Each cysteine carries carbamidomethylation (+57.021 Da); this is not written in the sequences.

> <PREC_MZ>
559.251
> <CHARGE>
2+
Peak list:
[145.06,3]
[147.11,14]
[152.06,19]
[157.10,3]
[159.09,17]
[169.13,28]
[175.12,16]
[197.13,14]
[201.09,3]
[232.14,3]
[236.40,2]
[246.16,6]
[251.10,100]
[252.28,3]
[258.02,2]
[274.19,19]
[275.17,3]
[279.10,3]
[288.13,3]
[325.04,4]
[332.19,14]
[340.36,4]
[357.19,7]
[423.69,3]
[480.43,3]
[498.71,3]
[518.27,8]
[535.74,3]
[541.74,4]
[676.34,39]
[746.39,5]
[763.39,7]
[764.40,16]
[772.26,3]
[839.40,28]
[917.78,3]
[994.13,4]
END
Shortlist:
1. DYYGTWGQK 0.99
Modified residues: none
Chemical formula: C52H68N12O16
Calculated monoisotopic mass: 1116.4876 Da
Explained intensity: 54%
Bonds covered: 6 of 8
From protein: C3H1-type domain-containing protein (CELE_Y53G8AR.9, Q9N3F7)
Organism: Caenorhabditis elegans
Termini: one end was not made by the enzyme
Annotated peaks:
| m/z | ion |
|---|---|
| 147.11 | y1 |
| 275.17 | y2 |
| 332.19 | y3 |
| 518.27 | y4 |
| 676.34 | y6 |
| 839.40 | y7 |
| 279.10 | b2 |
| 251.10 | a2 |
| 159.09 | imm. W |

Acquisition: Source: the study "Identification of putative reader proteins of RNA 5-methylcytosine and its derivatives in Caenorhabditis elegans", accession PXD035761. Organism of origin: Caenorhabditis elegans. Sample conditions: material: whole worm lysate, RNA bait pulldown; time: gravid adult; medium: NGM plates with E. coli HB101. The proteins underwent trypsin digestion. Analysis was carried out on Q Exactive. Multiply charged fragments may be listed at their singly charged m/z, since the data were charge-deconvoluted.